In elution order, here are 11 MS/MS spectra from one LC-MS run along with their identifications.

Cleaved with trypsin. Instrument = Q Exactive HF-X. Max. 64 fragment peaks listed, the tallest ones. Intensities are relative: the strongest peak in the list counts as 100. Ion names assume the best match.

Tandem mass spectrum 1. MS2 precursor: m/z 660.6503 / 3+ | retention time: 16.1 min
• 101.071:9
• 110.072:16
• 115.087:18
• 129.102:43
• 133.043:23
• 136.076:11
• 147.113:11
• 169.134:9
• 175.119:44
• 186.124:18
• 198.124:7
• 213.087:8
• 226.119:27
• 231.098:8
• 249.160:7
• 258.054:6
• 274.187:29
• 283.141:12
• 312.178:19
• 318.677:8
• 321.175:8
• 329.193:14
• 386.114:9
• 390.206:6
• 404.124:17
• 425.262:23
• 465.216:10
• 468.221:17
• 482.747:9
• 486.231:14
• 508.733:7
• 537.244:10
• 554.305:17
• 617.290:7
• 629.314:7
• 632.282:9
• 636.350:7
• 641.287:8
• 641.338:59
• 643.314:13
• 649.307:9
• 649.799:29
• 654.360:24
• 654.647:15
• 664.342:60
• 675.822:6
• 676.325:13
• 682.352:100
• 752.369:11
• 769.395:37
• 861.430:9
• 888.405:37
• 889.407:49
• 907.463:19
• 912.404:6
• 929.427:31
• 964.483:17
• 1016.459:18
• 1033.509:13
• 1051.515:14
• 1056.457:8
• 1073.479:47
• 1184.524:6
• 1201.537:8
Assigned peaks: Imm-Q at 101.071 | Imm-H at 110.072 | Imm-C(cam) at 133.043 | y_1 at 175.119 | internal-PQ-CO at 198.124 | internal-PQ at 226.119 | a_2 at 231.098 | b_5-H2O++ at 283.141 | y_2 at 312.178 | y_5++ at 321.175 | b_7++ at 390.206 | y_3 at 425.262 | y_7++ at 465.216 | b_4-H2O at 468.221 | b_9++ at 482.747 | b_4 at 486.231 | y_8++ at 508.733 | y_9++ at 537.244 | y_4 at 554.305 | y_11-NH3++ at 641.287 | y_5 at 641.338 | y_11++ at 649.799 | a_6 at 654.360 | precursor-H2O+++ at 654.647 | b_6-H2O at 664.342 | b_6 at 682.352 | y_6-NH3 at 752.369 | y_6 at 769.395 | y_15++ at 861.430 | b_8 at 907.463 | y_7-NH3 at 912.404 | y_7 at 929.427 | b_9 at 964.483 | y_8 at 1016.459 | b_10-H2O at 1033.509 | b_10 at 1051.515 | y_9-NH3 at 1056.457 | y_9 at 1073.479 | y_10 at 1201.537
Likeliest peptide: EEARPVPQGSC(cam)QSELHR, firm
Theoretical neutral mass: 1978.9279 Da | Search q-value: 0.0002

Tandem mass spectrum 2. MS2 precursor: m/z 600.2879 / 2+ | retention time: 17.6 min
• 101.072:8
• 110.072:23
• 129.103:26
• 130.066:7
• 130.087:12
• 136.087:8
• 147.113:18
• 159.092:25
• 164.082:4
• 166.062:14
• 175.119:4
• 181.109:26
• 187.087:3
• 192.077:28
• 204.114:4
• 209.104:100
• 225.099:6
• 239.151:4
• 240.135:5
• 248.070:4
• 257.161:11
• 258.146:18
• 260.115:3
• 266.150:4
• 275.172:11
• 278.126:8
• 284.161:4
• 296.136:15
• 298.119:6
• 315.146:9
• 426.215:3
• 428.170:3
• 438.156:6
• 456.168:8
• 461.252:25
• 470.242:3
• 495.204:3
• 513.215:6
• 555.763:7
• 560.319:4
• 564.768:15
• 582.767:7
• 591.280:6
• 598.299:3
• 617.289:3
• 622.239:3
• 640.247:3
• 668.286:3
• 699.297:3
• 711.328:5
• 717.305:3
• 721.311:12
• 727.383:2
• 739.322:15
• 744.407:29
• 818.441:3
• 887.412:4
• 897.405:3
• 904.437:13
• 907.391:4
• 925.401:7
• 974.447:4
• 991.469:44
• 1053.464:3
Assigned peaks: Imm-Q at 101.072 | Imm-H at 110.072 | y_1-H2O at 129.103 | y_1-NH3 at 130.087 | y_1 at 147.113 | Imm-W at 159.092 | a_2 at 181.109 | b_2 at 209.104 | internal-HS at 225.099 | internal-SC(cam) at 248.070 | y_2-H2O at 257.161 | y_2-NH3 at 258.146 | internal-PSV-H2O at 266.150 | y_2 at 275.172 | b_3-H2O at 278.126 | internal-PSV at 284.161 | b_3 at 296.136 | internal-WQ at 315.146 | a_4 at 428.170 | b_4-H2O at 438.156 | b_4 at 456.168 | y_3 at 461.252 | internal-PSVW at 470.242 | y_9-H2O++ at 555.763 | y_4 at 560.319 | y_9++ at 564.768 | precursor-H2O++ at 591.280 | internal-PSVWQ at 598.299 | b_6-H2O at 622.239 | b_6 at 640.247 | a_7 at 711.328 | b_7-H2O at 721.311 | y_6-NH3 at 727.383 | b_7 at 739.322 | y_6 at 744.407 | y_7-NH3 at 887.412 | a_8 at 897.405 | y_7 at 904.437 | b_8-H2O at 907.391 | b_8 at 925.401 | y_8-NH3 at 974.447 | y_8 at 991.469 | b_9 at 1053.464
Likeliest peptide: AHSC(cam)PSVWQK, firm
Theoretical neutral mass: 1198.5553 Da | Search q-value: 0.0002

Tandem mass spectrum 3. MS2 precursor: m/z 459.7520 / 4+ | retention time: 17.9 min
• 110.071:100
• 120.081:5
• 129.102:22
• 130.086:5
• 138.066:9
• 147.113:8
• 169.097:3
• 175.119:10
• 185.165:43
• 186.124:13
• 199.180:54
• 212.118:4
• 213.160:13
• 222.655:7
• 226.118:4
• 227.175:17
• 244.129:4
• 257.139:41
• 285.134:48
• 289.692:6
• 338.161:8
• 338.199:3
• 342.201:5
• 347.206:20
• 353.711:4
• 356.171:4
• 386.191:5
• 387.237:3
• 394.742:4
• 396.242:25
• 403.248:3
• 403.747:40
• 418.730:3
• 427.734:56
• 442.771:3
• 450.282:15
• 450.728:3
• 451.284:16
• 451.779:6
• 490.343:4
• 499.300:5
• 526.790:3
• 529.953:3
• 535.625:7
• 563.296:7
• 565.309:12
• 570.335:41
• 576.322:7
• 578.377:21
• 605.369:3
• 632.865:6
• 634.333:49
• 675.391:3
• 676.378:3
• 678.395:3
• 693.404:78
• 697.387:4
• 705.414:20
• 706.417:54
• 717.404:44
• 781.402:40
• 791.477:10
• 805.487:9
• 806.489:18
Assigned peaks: Imm-H at 110.071 | y_1 at 175.119 | a_2 at 186.124 | y_3++ at 222.655 | y_8++ at 526.790 | y_9++ at 576.322 | y_10++ at 632.865 | y_11++ at 697.387
Likeliest peptide: NVQTEIVNKHNDLRR, good
Theoretical neutral mass: 1834.9762 Da | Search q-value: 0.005
Looks chimeric with: HFALM(ox)QR, 2+, precursor 459.74. Ions: b_2 at 285.134 | b_3 at 356.171 | y_4 at 563.296 | y_5 at 634.333 | y_6 at 781.402

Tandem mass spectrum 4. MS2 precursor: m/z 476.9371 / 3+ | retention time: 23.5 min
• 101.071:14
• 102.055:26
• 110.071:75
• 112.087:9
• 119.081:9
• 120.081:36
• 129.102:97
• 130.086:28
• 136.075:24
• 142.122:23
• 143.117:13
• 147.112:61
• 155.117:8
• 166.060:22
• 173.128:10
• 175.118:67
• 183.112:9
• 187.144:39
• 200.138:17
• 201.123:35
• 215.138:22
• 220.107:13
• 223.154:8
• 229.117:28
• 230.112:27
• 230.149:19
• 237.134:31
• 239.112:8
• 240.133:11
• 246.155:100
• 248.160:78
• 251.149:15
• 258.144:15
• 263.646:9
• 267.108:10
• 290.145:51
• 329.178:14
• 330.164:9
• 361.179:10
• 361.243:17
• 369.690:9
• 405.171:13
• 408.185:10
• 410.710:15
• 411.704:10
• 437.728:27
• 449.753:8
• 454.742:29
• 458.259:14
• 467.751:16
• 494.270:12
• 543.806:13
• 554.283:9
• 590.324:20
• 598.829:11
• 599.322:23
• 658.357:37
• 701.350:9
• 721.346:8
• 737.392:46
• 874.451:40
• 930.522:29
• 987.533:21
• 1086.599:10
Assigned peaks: Imm-Q at 101.071 | Imm-H at 110.071 | Imm-R-NH3 at 112.087 | Imm-F at 120.081 | y_1 at 175.118 | a_2 at 187.144 | b_2 at 215.138 | y_2 at 246.155 | internal-TQV at 329.178 | y_3 at 361.179 | y_7++ at 437.728 | y_8++ at 494.270 | y_9++ at 543.806 | y_5 at 590.324 | y_10-H2O++ at 598.829 | y_10-NH3++ at 599.322 | y_11++ at 658.357 | y_6 at 737.392 | y_7 at 874.451 | y_8 at 987.533 | y_9 at 1086.599
Likeliest peptide: ITQVLHFTKDAR, firm
Theoretical neutral mass: 1427.7885 Da | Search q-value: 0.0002

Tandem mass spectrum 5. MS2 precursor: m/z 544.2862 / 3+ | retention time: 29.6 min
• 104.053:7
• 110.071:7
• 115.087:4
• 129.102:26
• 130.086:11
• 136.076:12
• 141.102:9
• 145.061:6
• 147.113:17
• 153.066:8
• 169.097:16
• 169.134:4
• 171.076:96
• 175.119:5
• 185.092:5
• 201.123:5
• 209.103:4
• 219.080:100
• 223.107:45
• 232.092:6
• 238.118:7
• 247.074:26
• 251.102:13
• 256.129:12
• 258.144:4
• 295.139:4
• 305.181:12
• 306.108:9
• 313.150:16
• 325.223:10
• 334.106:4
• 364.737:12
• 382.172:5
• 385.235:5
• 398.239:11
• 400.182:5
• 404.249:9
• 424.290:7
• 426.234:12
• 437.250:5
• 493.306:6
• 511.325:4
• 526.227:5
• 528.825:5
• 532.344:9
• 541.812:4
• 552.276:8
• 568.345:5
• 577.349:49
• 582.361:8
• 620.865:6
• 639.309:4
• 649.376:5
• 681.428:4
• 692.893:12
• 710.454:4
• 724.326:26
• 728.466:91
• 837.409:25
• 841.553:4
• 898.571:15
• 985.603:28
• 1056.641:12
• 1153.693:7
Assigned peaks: Imm-M at 104.053 | y_1-H2O at 129.102 | y_1-NH3 at 130.086 | internal-PA-CO at 141.102 | internal-SG at 145.061 | y_1 at 147.113 | internal-PA at 169.097 | internal-SP at 185.092 | y_2-NH3 at 201.123 | a_2 at 219.080 | internal-SGS at 232.092 | internal-SPA-H2O at 238.118 | b_2 at 247.074 | internal-SPA at 256.129 | internal-SGI at 258.144 | y_3 at 305.181 | a_3 at 306.108 | internal-GSPA at 313.150 | internal-PVK at 325.223 | b_3 at 334.106 | y_7++ at 364.737 | y_4 at 404.249 | internal-PVKV at 424.290 | internal-PASGI at 426.234 | y_10++ at 493.306 | internal-PVKVS at 511.325 | y_11++ at 528.825 | y_5 at 532.344 | y_12-H2O++ at 568.345 | y_12++ at 577.349 | internal-PVKVSA at 582.361 | y_13++ at 620.865 | y_14++ at 649.376 | y_15++ at 692.893 | y_7-H2O at 710.454 | y_7 at 728.466 | y_8 at 841.553 | y_9 at 898.571 | y_10 at 985.603 | y_11 at 1056.641 | y_12 at 1153.693
Likeliest peptide: DMSGSPASGIPVKVSAK, firm
Theoretical neutral mass: 1629.8396 Da | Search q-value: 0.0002

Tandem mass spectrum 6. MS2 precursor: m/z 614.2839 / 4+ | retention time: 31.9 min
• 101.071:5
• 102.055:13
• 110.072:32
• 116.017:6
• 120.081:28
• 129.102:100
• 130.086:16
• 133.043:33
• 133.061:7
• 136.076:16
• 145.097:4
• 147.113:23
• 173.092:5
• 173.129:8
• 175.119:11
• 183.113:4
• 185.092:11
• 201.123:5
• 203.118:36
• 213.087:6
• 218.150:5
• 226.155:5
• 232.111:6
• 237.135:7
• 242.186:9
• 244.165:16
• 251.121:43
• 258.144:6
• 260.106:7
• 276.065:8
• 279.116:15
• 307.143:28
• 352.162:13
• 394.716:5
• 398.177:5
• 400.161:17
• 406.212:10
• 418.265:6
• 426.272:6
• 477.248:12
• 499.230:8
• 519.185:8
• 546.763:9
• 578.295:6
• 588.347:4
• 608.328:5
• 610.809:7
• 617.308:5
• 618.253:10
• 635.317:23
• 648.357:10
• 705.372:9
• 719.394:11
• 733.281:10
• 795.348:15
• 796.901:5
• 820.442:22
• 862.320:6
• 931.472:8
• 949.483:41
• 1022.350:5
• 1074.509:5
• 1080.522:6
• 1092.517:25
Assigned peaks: Imm-E at 102.055 | y_1-H2O at 129.102 | y_1-NH3 at 130.086 | Imm-C(cam) at 133.043 | y_1 at 147.113 | b_2 at 276.065 | y_2 at 307.143 | y_7++ at 398.177 | y_3 at 406.212 | internal-LKPS at 426.272 | y_4 at 477.248 | b_4 at 519.185 | y_10++ at 546.763 | y_5 at 578.295 | y_11++ at 610.809 | y_6-H2O at 617.308 | b_5 at 618.253 | y_6 at 635.317 | b_6 at 733.281 | y_7 at 795.348 | y_14++ at 796.901 | b_7 at 862.320 | b_8 at 1022.350 | y_10 at 1092.517
Likeliest peptide: DC(cam)KDVDEC(cam)VLKPSIC(cam)GTAVC(cam)K, firm
Theoretical neutral mass: 2453.1059 Da | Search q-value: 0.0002
Looks chimeric with: FMETATESLAK, 2+, precursor 614.30. Ions: y_2 at 218.150 | b_2 at 279.116 | y_4 at 418.265 | y_6 at 648.357 | y_7 at 719.394 | y_8 at 820.442 | y_9 at 949.483 | y_10 at 1080.522

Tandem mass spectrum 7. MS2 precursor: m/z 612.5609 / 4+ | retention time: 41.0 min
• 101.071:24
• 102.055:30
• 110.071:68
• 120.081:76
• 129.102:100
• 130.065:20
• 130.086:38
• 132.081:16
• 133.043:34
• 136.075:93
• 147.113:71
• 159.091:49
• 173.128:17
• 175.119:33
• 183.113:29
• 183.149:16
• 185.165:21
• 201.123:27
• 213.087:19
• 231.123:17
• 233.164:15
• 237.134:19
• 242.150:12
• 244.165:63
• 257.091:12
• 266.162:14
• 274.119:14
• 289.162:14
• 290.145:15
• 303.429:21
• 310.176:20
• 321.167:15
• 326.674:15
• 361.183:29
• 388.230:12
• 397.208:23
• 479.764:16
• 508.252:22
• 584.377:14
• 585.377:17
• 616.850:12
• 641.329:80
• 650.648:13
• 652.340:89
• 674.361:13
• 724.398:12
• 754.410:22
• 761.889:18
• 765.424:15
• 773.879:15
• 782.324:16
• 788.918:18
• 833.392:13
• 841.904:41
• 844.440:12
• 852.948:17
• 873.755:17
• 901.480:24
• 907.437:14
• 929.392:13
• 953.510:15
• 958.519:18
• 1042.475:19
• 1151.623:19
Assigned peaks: Imm-Q at 101.071 | Imm-E at 102.055 | Imm-H at 110.071 | Imm-F at 120.081 | y_1-H2O at 129.102 | y_1-NH3 at 130.086 | Imm-C(cam) at 133.043 | Imm-Y at 136.075 | y_1 at 147.113 | internal-HV at 237.134 | b_2 at 266.162 | y_2 at 310.176 | y_5++ at 321.167 | b_6++ at 326.674 | y_3 at 397.208 | internal-EQHL at 508.252 | y_5 at 641.329 | b_6 at 652.340 | y_6 at 754.410 | y_12++ at 761.889 | b_7 at 765.424 | b_13++ at 773.879 | y_13-NH3++ at 833.392 | y_13++ at 841.904 | y_7 at 901.480 | b_8-H2O at 907.437 | y_9 at 1151.623
Likeliest peptide: KHVSEAIC(cam)NEQHLFLPFSYK, firm
Theoretical neutral mass: 2446.2104 Da | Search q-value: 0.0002

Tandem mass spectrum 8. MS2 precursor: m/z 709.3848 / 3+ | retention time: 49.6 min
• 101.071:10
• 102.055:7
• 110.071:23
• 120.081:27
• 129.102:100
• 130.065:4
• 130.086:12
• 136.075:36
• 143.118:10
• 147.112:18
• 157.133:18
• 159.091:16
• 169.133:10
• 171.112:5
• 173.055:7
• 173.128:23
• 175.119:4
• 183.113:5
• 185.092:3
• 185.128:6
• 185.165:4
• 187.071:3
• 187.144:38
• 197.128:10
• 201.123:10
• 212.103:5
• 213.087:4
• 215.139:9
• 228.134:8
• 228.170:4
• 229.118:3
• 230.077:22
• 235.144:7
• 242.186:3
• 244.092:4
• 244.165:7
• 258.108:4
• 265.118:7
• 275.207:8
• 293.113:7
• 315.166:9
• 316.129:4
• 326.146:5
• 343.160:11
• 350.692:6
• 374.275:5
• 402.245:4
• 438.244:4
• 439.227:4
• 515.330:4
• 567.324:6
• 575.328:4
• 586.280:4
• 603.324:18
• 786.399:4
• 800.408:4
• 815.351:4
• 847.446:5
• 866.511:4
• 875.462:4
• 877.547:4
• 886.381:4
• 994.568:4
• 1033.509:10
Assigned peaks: Imm-Q at 101.071 | Imm-E at 102.055 | Imm-H at 110.071 | Imm-F at 120.081 | y_1-H2O at 129.102 | y_1-NH3 at 130.086 | y_1 at 147.112 | y_2-H2O at 242.186 | internal-VQD at 343.160 | b_6++ at 350.692 | y_10-NH3++ at 567.324 | a_5 at 575.328 | b_5 at 603.324 | b_7 at 847.446 | y_7 at 866.511 | y_8 at 994.568 | b_9 at 1033.509
Likeliest peptide: FREAVPFEGVQDLHIQIK, good
Theoretical neutral mass: 2125.1320 Da | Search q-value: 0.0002

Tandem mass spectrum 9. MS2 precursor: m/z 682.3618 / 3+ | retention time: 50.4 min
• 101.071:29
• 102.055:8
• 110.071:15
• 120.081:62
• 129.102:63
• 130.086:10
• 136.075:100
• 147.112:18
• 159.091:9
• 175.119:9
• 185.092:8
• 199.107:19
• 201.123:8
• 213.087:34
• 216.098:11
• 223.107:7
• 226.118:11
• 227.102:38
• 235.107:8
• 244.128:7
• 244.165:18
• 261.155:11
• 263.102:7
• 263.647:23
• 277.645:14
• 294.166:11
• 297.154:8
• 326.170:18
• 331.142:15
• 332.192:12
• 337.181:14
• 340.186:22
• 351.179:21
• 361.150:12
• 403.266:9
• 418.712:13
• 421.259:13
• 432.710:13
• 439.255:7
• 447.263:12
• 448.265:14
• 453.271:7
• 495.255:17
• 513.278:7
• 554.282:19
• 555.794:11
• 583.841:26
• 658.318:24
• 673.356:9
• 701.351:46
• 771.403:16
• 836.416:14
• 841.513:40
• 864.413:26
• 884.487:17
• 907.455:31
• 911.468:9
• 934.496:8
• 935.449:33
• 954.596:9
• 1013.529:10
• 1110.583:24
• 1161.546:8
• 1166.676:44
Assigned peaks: Imm-Q at 101.071 | Imm-E at 102.055 | y_1-H2O at 129.102 | y_1-NH3 at 130.086 | Imm-Y at 136.075 | y_1 at 147.112 | Imm-W at 159.091 | internal-AGS at 216.098 | a_2 at 223.107 | internal-GSV-H2O at 226.118 | internal-GSV at 244.128 | internal-PDL at 326.170 | internal-LPE at 340.186 | b_3-H2O at 361.150 | y_3 at 403.266 | y_7++ at 421.259 | internal-LPEV at 439.255 | y_10++ at 583.841 | y_7 at 841.513 | y_8 at 954.596 | y_10 at 1166.676
Likeliest peptide: YSQWAGSVPDLPEVIKQK, good
Theoretical neutral mass: 2044.0629 Da | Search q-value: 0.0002
Looks chimeric with: RHPYFYAPELLYYANK, 3+, precursor 682.35. Ions: y_2 at 261.155 | b_2 at 294.166 | y_3 at 332.192 | y_4 at 495.255 | b_4 at 554.282 | y_5 at 658.318 | b_5 at 701.351 | y_6 at 771.403 | b_6 at 864.413 | y_7 at 884.487 | b_7 at 935.449 | y_8 at 1013.529 | y_9 at 1110.583 | b_9 at 1161.546

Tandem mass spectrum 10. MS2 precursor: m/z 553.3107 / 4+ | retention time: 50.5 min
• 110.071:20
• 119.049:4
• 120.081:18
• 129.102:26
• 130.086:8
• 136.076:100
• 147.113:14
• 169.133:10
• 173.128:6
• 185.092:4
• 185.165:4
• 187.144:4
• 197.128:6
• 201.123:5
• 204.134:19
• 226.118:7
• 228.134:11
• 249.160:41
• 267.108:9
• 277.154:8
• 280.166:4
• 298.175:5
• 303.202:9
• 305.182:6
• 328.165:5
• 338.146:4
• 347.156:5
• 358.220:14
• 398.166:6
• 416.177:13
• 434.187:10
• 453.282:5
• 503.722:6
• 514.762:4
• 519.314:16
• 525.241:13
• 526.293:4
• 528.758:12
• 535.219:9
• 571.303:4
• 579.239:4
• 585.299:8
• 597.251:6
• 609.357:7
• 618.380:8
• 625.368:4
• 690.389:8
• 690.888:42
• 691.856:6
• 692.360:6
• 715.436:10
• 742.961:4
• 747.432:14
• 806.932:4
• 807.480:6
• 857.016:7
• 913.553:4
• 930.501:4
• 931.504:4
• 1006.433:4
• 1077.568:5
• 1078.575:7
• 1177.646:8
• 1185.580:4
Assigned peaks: Imm-H at 110.071 | Imm-F at 120.081 | y_1-H2O at 129.102 | y_1-NH3 at 130.086 | y_1 at 147.113 | y_2-NH3 at 201.123 | b_2 at 228.134 | b_5-NH3++ at 277.154 | internal-PVT-H2O at 280.166 | internal-PVT at 298.175 | y_3 at 305.182 | y_7++ at 358.220 | y_5 at 519.314 | b_9++ at 528.758 | b_10++ at 585.299 | y_6 at 618.380 | b_13++ at 691.856 | b_13++ isotope at 692.360 | y_7 at 715.436
Likeliest peptide: VQVKDSFDHLVGGIPVTLSAK, good
Theoretical neutral mass: 2209.2107 Da | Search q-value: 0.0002

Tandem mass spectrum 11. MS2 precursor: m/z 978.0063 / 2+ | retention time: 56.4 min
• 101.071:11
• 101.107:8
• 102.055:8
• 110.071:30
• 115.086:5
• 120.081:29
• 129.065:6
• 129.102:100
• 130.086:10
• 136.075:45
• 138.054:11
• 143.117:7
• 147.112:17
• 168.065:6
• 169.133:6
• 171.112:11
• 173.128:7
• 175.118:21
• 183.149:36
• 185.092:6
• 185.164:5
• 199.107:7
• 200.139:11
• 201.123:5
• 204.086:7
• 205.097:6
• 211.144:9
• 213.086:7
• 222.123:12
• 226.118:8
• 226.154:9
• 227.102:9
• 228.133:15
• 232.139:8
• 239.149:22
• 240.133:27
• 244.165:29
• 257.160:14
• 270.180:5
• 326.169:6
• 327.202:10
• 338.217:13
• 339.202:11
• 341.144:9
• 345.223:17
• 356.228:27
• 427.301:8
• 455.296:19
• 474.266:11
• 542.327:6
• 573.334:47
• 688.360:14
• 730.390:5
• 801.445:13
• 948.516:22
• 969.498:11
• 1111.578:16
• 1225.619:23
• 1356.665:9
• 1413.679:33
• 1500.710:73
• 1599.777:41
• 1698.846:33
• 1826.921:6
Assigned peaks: Imm-Q at 101.071 | a_1 at 101.107 | Imm-E at 102.055 | Imm-F at 120.081 | Imm-Y at 136.075 | internal-LG-CO at 143.117 | internal-LG at 171.112 | y_1 at 175.118 | internal-QV-CO at 200.139 | internal-QV at 228.133 | y_2 at 232.139 | b_2-H2O at 239.149 | b_2-NH3 at 240.133 | b_2 at 257.160 | internal-QVV at 327.202 | b_3-H2O at 338.217 | b_3-NH3 at 339.202 | y_3 at 345.223 | b_3 at 356.228 | a_4 at 427.301 | b_4 at 455.296 | y_4 at 474.266 | b_5 at 542.327 | y_5 at 573.334 | y_6 at 688.360 | b_7 at 730.390 | y_7 at 801.445 | y_8 at 948.516 | precursor-NH3++ at 969.498 | y_9 at 1111.578 | y_10 at 1225.619 | y_11 at 1356.665 | y_12 at 1413.679 | y_13 at 1500.710 | y_14 at 1599.777 | y_15 at 1698.846
Likeliest peptide: KQVVSGMNYFLDVELGR, firm
Theoretical neutral mass: 1953.9982 Da | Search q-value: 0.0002